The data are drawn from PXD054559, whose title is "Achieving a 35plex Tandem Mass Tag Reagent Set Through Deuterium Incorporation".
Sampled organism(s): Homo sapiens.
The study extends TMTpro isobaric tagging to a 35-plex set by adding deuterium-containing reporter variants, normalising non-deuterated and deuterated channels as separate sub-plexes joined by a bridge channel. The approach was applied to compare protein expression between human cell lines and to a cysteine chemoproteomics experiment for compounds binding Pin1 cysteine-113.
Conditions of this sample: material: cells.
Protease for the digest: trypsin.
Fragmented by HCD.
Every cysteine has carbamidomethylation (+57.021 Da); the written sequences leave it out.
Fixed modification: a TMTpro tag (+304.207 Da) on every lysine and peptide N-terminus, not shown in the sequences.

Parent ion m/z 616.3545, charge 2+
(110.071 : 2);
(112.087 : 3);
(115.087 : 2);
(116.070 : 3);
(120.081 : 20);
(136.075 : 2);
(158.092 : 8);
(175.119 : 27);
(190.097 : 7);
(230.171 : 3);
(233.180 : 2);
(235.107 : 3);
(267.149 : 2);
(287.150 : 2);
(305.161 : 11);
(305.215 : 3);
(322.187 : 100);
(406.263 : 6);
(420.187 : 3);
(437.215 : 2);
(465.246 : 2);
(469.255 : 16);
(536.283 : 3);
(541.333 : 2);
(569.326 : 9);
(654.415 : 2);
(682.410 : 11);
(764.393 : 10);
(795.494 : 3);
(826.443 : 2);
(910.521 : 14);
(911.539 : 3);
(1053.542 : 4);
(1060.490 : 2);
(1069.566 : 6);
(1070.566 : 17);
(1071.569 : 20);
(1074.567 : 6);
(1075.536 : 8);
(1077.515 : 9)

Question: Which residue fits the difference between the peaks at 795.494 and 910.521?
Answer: Measured gap 115.027 versus residue mass 115.027: a match to aspartate (D).

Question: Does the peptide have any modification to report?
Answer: No.

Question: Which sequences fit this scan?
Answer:
* TYLLDFR, probability 0.99

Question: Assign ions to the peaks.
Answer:
- y1, 175.119
- y2, 322.187
- y3, 437.215
- y6, 826.443
- b1, 406.263
- b2, 569.326
- b3, 682.410
- b4, 795.494
- b5, 910.521
- y1-17, 158.092
- y2-17, 305.161
- y3-17, 420.187
- a2, 541.333
- a3, 654.415
- immonium R-17, 112.087
- immonium F, 120.081
- immonium Y, 136.075
- whole tag, 305.215

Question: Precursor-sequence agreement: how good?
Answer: Error in ppm: +0.9 (calculated m/z 616.3539).

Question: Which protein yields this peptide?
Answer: 5'-AMP-activated protein kinase catalytic subunit alpha-1 (PRKAA1, Q13131), residues 469 to 475.

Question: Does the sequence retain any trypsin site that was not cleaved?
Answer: No missed cleavages.